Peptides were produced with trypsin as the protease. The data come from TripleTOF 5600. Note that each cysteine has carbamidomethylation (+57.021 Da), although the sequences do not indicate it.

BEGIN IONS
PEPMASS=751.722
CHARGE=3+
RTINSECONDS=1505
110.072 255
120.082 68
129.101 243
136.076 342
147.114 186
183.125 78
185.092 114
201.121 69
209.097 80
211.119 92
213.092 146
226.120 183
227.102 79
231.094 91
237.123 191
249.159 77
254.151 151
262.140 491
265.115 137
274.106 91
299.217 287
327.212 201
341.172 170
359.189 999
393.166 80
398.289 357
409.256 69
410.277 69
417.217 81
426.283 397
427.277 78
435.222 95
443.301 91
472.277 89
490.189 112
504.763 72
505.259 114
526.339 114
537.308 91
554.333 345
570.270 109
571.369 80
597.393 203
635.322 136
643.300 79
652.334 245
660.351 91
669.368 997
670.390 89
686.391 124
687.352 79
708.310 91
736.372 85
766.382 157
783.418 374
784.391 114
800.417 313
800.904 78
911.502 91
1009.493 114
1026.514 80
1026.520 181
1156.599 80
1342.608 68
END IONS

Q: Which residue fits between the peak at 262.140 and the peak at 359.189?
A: It works out to 97.049, which fits proline (P) (residue mass 97.053).

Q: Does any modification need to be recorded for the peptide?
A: No.

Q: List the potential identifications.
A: RAVVQDNKDGTYAVTYIPDK 0.99

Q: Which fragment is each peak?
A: 147.114 = y1 +K, 262.140 = y2 +D, 359.189 = y3 +P, 472.277 = y4 +I, 327.212 = b3 +RAV, 426.283 = b4 +V, 554.333 = b5 +Q, 669.368 = b6 +D, 783.418 = b7 +N, 911.502 = b8 +K, 1026.520 = b9 +D, 129.101 = y1-H2O, 784.391 = y14-NH3(2+), 211.119 = b2-NH3, 409.256 = b4-NH3, 537.308 = b5-NH3, 652.334 = b6-NH3, 766.382 = b7-NH3, 1009.493 = b9-NH3, 504.763 = b9-H2O(2+), 505.259 = b9-NH3(2+), 800.904 = b15-H2O(2+), 299.217 = a3, 398.289 = a4, 435.222 = int TYAV, 136.076 = Y immonium

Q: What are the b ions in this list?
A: b3, b4, b5, b6, b7, b8 and b9.